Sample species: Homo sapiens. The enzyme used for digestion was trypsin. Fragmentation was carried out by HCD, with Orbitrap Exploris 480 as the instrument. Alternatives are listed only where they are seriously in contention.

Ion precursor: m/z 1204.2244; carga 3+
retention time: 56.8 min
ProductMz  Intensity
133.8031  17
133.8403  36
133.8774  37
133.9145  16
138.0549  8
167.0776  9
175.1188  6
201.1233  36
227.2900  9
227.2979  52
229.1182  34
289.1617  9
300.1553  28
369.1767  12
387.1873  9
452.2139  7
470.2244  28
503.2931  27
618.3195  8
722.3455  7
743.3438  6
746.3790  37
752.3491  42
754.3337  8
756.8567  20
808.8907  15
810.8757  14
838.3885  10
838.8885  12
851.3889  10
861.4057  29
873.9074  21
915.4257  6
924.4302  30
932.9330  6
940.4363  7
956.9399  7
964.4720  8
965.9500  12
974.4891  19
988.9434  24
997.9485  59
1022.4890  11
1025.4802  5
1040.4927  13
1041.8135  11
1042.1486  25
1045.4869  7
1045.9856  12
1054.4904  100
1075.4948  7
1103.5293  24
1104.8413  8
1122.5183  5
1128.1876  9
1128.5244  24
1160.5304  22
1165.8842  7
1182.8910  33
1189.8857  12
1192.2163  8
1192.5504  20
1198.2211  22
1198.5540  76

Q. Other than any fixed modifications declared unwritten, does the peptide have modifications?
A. Yes, it is modified: oxidation on M17.

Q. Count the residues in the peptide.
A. 31 residues in total.

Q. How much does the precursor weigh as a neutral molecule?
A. The expression (m/z − 1.00728) × 3 evaluates to 3609.651 Da.

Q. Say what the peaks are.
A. 175.1188 (y1), 289.1617 (y2), 503.2931 (y4), 618.3195 (y5), 746.3790 (y6), 861.4057 (y7), 974.4891 (y8), 1103.5293 (y9), 752.3491 (y13^2+), 808.8907 (y14^2+), 932.9330 (y16^2+), 1128.1876 (y29^3+), 1165.8842 (y30^3+), 229.1182 (b2), 300.1553 (b3), 387.1873 (b4), 722.3455 (b7), 851.3889 (b8), 964.4720 (b9), 756.8567 (b13^2+), 838.3885 (b14^2+), 873.9074 (b15^2+), 924.4302 (b16^2+), 997.9485 (b17^2+), 1054.4904 (b18^2+), 1160.5304 (b20^2+), 743.3438 (y13-18^2+), 369.1767 (b4-18), 470.2244 (b5-18), 915.4257 (b16-18^2+), 988.9434 (b17-18^2+), 1045.4869 (b18-18^2+), 1045.9856 (b18-17^2+), 201.1233 (a2), 1182.8910 (parent-64^3+), 1198.2211 (parent-18^3+), 1198.5540 (parent-17^3+), 838.8885 (b14^2+ isotope), 1128.5244 (y29^3+ isotope)

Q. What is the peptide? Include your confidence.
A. DIASTPHELYRNDYATM[Oxidation]LPDSTEIDQDTINR
Confidence in the match: almost certain, 99%
Alternatives: n/a